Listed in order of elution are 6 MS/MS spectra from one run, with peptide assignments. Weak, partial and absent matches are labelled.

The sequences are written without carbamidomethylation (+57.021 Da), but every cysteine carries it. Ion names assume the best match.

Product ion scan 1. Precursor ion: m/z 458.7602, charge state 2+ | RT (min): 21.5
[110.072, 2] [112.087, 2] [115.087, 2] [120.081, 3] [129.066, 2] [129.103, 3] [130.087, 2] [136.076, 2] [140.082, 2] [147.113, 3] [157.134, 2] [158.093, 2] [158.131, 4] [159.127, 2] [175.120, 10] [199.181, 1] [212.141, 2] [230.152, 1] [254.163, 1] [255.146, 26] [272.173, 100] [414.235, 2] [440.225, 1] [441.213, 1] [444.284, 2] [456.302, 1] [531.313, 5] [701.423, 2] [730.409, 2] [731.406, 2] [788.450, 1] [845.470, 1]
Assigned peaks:
mz,ion
147.113,y(1) +K
444.284,y(4) +PSL
531.313,y(5) +S
701.423,y(7) +GI
788.450,y(8) +S
845.470,y(9) +G
129.066,b(2) +AG
129.103,y(1)-H2O
130.087,y(1)-NH3
414.235,y(9)-H2O(2+)
Peptide matches:
1. AGSGISPSLK [0.90]
Monoisotopic mass: 915.5025 Da

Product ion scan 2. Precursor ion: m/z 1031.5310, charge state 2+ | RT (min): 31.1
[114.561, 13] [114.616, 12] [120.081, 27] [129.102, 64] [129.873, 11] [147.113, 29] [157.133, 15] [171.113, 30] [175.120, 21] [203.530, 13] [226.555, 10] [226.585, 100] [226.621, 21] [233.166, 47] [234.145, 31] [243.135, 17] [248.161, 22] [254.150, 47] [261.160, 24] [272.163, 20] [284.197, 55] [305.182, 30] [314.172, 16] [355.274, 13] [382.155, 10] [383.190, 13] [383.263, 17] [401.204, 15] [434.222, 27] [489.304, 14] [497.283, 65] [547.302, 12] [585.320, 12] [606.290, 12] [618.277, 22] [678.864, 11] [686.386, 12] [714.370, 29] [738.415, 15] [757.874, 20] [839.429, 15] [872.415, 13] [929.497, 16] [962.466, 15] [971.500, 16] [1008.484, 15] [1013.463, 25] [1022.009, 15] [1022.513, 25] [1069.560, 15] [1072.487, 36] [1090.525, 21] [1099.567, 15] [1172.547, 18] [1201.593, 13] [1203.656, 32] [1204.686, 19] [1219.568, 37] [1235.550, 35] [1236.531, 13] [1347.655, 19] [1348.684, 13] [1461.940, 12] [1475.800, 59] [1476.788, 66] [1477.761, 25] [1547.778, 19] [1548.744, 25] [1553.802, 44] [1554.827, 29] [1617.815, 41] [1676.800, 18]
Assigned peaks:
mz,ion
147.113,y(1) +K
234.145,y(2) +S
305.182,y(3) +A
434.222,y(4) +E
547.302,y(5) +L
962.466,y(9)
1090.525,y(10) +Q
1219.568,y(11) +E
1347.655,y(12) +K
1547.778,y(14) +AE
1676.800,y(15) +E
272.163,b(3) +LSA
585.320,b(6) +LEA
714.370,b(7) +E
971.500,b(9) +KE
1099.567,b(10) +Q
757.874,b(14)(2+)
129.102,y(1)-H2O
1201.593,y(11)-H2O
254.150,b(3)-H2O
1022.009,precursor-H2O(2+)
1022.513,precursor-NH3(2+)
314.172,internal-ALE
401.204,internal-SALE
Peptide matches:
1. LSALEAEKEQTANELEASK as its M+1 isotope [0.99]
Monoisotopic mass: 2060.0273 Da

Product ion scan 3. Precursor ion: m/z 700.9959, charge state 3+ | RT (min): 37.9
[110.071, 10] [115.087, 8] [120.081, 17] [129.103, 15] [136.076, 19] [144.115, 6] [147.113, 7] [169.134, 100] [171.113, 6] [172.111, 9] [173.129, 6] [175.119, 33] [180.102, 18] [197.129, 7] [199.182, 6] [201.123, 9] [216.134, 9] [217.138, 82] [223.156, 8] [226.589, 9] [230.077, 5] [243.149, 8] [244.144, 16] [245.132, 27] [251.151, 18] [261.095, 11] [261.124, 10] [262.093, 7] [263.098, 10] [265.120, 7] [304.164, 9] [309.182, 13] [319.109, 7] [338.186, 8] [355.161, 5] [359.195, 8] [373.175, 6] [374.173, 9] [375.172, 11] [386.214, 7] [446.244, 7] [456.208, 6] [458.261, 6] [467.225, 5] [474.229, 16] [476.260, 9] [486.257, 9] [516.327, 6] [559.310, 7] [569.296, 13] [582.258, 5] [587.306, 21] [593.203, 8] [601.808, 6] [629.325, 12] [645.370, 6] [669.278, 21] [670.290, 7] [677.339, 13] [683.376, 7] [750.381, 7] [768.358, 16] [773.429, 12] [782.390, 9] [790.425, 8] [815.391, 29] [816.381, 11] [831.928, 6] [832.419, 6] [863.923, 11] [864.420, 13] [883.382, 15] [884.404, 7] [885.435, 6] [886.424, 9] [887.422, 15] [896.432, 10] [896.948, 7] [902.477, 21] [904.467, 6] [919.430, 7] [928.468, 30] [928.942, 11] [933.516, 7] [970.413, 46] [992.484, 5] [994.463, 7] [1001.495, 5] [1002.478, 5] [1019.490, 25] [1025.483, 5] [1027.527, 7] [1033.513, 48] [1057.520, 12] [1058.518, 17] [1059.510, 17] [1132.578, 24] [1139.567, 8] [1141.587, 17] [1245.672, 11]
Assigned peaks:
mz,ion
175.119,y(1) +R
516.327,y(4) +NVK
645.370,y(5) +E
773.429,y(6) +Q
902.477,y(7) +E
1033.513,y(8) +M
1132.578,y(9) +V
1245.672,y(10) +L
864.420,y(14)(2+)
928.942,y(15)(2+) +E
994.463,y(16)(2+) +M
245.132,b(2) +LM
374.173,b(3) +E
885.435,y(7)-NH3
217.138,a(2)
136.076,immonium Y
Peptide matches:
1. LMEYGN(+0.98)M(+15.99)LVMEQENVKR [0.60]
2. LMEYGNM(+15.99)LVMEQENVKR as its M+1 isotope [0.20]

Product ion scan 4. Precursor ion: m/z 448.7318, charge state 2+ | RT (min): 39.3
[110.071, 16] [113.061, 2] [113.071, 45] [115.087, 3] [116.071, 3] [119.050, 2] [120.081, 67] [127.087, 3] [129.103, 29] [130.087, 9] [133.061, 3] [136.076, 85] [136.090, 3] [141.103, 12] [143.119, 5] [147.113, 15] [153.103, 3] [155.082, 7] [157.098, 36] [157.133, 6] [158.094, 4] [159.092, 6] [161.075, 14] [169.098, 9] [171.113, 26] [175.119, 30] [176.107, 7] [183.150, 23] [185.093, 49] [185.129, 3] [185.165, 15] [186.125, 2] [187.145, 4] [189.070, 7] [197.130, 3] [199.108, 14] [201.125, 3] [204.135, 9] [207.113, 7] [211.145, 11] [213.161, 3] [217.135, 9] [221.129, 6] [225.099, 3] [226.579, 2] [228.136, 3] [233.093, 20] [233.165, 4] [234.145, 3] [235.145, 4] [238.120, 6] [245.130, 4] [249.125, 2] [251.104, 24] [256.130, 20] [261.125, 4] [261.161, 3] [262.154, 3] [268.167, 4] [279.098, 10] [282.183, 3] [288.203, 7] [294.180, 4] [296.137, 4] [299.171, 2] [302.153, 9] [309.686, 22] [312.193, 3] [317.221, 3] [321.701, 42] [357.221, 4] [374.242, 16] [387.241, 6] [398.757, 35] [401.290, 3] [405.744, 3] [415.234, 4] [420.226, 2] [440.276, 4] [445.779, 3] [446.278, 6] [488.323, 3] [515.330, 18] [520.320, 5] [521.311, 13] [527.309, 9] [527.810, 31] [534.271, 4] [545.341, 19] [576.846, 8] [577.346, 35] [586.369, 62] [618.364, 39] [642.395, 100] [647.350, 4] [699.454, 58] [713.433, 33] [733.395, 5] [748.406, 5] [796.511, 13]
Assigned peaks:
mz,ion
147.113,y(1) +K
204.135,y(2) +G
317.221,y(3) +L
374.242,y(4) +G
521.311,y(5) +F
261.161,y(5)(2+)
618.364,y(6) +P
309.686,y(6)(2+)
733.395,y(7) +D
279.098,b(2) +YD
129.103,y(1)-H2O
130.087,y(1)-NH3
186.125,y(2)-H2O
251.104,a(2)
228.136,internal-GLG
302.153,internal-PFG
415.234,internal-PFGL
120.081,immonium F
136.076,immonium Y
Peptide matches:
1. YDPFGLGK [0.98]
Monoisotopic mass: 895.4440 Da

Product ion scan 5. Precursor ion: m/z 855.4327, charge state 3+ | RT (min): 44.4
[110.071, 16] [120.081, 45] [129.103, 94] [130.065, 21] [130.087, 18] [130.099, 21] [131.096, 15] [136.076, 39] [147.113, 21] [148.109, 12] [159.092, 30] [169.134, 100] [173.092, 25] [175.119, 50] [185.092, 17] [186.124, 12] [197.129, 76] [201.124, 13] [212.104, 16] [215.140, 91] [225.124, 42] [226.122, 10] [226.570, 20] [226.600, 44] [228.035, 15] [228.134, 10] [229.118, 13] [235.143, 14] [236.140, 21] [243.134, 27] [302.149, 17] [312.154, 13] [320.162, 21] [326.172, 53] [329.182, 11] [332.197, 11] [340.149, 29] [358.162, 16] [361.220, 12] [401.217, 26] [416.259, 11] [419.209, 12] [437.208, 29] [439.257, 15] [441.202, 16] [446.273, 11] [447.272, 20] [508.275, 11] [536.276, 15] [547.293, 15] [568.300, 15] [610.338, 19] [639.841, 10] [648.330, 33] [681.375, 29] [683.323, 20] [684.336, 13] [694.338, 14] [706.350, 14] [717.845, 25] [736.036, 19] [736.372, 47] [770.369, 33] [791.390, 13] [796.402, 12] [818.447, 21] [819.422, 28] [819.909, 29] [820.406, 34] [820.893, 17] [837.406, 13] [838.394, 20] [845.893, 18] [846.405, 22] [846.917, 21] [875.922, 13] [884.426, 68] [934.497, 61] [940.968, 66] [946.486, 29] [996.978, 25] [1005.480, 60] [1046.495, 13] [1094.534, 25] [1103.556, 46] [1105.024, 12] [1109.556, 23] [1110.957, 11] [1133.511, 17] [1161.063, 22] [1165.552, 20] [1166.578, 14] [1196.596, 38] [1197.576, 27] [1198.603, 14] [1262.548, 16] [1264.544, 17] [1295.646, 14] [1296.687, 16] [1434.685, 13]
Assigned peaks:
mz,ion
175.119,y(1) +R
416.259,y(4) +AAV
610.338,y(6) +GH
681.375,y(7) +A
818.447,y(8) +H
946.486,y(9) +Q
1109.556,y(10) +Y
1196.596,y(11) +S
1295.646,y(12) +V
648.330,y(12)(2+)
770.369,y(14)(2+) +ED
819.909,y(15)(2+) +V
884.426,y(16)(2+) +E
940.968,y(17)(2+) +L
1005.480,y(18)(2+) +E
1103.556,y(20)(2+) +PV
736.036,y(20)(3+)
1161.063,y(21)(2+) +D
243.134,b(2) +EL
358.162,b(3) +D
683.323,b(6) +PVE
796.402,b(7) +L
401.217,y(8)-NH3(2+)
875.922,y(16)-NH3(2+)
1046.495,y(19)-NH3(2+)
1094.534,y(20)-H2O(2+)
225.124,b(2)-H2O
340.149,b(3)-H2O
437.208,b(4)-H2O
536.276,b(5)-H2O
996.978,b(18)-H2O(2+)
215.140,a(2)
169.134,internal-PV-CO
197.129,internal-PV
201.124,internal-LD-CO
229.118,internal-LD
312.154,internal-DPV
326.172,internal-LDP
439.257,internal-PVEL
568.300,internal-PVELE
110.071,immonium H
136.076,immonium Y
736.372,y(20)(3+) isotope
820.406,y(15)(2+) isotope
Peptide matches:
1. ELDPVELEVEDVSYQHAGHAAVR as its M+1 isotope [0.90]
Monoisotopic mass: 2562.2350 Da

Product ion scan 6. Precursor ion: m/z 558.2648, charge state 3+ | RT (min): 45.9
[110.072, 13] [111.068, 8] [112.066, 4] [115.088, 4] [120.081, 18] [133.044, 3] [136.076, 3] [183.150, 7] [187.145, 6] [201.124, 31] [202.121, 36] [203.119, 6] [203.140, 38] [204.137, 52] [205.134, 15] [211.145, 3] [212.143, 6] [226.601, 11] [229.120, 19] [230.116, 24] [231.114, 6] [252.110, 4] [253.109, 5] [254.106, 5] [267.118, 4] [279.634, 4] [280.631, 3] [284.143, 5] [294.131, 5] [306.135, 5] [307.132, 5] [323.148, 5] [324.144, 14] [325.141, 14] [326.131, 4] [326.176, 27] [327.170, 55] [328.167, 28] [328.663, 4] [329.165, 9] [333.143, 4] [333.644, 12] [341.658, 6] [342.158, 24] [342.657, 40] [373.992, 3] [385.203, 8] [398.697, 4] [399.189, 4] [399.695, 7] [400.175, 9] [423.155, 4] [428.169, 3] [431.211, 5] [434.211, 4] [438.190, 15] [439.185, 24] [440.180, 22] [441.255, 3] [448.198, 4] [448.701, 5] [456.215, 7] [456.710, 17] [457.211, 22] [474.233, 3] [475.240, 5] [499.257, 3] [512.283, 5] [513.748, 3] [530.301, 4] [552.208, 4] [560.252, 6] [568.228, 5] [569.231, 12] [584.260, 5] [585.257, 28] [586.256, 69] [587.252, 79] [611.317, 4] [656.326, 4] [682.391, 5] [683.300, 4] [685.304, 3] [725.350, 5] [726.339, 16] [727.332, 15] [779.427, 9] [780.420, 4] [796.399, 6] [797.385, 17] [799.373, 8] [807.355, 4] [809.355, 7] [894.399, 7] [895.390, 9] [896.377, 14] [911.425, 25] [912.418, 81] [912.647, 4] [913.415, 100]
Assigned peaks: no ion series assigned
Peptide matches: unidentified

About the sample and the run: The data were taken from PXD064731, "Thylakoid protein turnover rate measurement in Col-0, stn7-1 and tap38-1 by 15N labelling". In terms of species, the sample is from Arabidopsis thaliana. The sample: strain: Col-0; genotype: wild type; treatment: 15N metabolic labelling. Protease used: trypsin. The instrument was Orbitrap Exploris 240, and the fragmentation method was HCD.